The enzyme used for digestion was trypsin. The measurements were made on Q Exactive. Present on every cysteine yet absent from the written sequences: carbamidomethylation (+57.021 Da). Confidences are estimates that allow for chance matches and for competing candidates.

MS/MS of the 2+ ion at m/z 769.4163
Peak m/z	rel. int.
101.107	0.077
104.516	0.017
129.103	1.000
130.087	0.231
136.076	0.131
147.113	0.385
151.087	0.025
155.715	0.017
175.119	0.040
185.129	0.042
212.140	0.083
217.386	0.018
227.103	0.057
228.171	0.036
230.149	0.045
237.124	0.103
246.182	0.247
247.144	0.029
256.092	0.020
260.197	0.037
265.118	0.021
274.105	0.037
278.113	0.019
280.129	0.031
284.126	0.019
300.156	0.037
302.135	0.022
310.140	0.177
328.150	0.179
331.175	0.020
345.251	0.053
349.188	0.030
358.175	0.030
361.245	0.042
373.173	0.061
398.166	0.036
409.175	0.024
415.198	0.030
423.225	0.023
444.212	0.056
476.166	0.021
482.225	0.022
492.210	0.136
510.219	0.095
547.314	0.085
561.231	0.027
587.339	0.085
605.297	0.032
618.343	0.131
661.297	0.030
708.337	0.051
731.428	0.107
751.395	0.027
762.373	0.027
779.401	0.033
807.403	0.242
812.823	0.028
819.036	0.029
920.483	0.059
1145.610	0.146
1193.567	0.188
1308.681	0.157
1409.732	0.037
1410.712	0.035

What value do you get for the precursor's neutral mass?
Take the m/z, subtract 1.00728, multiply what remains by 2, and you get 1536.818 Da.

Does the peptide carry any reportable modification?
None to report.

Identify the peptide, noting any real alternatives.
KTYGGSNVIASDVVK
Confidence: 99%

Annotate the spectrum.
129.103: y1-H2O
147.113: y1
246.182: y2
807.403: b8
130.087: y1-NH3
1193.567: b12
1308.681: y13
1145.610: y12
618.343: y6
136.076: imm. Y
731.428: y7
237.124: TY-CO internal
547.314: y5
212.140: b2-H2O
101.107: a1
373.173: ASDV internal
920.483: b9
345.251: y3
708.337: b7
230.149: b2
185.129: IA internal
1409.732: y14
274.105: ASD internal
228.171: y2-H2O
779.401: a8
358.175: GSNV internal
302.135: SDV internal
265.118: TY internal
256.092: ASD-H2O internal
278.113: YGG internal
284.126: SDV-H2O internal

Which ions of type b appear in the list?
b2, b7, b8, b9 and b12.

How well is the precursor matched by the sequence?
The m/z calculates to 769.4147, so the error is +2.1 ppm.